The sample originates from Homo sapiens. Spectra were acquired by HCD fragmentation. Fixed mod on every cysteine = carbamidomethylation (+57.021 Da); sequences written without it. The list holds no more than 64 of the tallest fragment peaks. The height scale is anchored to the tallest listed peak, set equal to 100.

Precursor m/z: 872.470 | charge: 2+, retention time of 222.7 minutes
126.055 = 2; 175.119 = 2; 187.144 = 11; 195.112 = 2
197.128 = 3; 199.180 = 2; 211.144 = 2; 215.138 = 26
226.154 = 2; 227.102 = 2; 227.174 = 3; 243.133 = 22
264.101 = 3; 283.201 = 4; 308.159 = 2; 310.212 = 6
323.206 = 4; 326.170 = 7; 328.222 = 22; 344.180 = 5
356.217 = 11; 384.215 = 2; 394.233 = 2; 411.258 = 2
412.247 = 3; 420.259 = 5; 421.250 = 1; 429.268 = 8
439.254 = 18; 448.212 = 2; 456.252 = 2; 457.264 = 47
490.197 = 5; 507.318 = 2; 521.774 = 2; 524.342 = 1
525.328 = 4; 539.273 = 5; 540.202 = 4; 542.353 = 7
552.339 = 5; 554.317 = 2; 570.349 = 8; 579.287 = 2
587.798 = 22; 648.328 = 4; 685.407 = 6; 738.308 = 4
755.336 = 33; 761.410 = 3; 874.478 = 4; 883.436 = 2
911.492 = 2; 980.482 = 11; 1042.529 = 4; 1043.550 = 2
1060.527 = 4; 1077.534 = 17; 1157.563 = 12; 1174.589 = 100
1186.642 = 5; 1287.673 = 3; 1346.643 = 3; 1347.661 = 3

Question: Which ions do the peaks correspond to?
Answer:
mz,ion
187.144,a2
195.112,internal PP
197.128,b2-H2O
199.180,internal LL-CO
211.144,internal IP
215.138,b2
226.154,internal PK
227.102,internal PE
227.174,internal LL
243.133,internal LE
264.101,y2
310.212,b3-H2O
323.206,internal PPK
328.222,b3
356.217,internal LLE
420.259,internal PPPK
429.268,a4
439.254,b4-H2O
457.264,b4
490.197,y4
539.273,y10²⁺
542.353,a5
552.339,b5-H2O
570.349,b5
579.287,y11-NH3²⁺
587.798,y11²⁺
738.308,y7-NH3
755.336,y7
883.436,y8
980.482,y9
1077.534,y10
1157.563,y11-NH3
1174.589,y11
1287.673,y12

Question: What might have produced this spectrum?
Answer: TLLEIPPPKPPAPEMN
ID confidence: 99%

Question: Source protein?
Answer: Transcriptional repressor p66-alpha (GATAD2A, Q86YP4), residues 359 to 374.

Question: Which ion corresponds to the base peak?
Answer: m/z 1174.589, ion y11, the last 11 residues (PPPKPPAPEMN), charge 1+.

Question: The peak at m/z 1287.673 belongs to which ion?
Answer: The ion observed at m/z 1287.673 is y12. It represents the last 12 residues (IPPPKPPAPEMN), charge 1+.

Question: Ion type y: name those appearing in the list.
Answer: y2, y4, y7, y8, y9, y10, y11 and y12.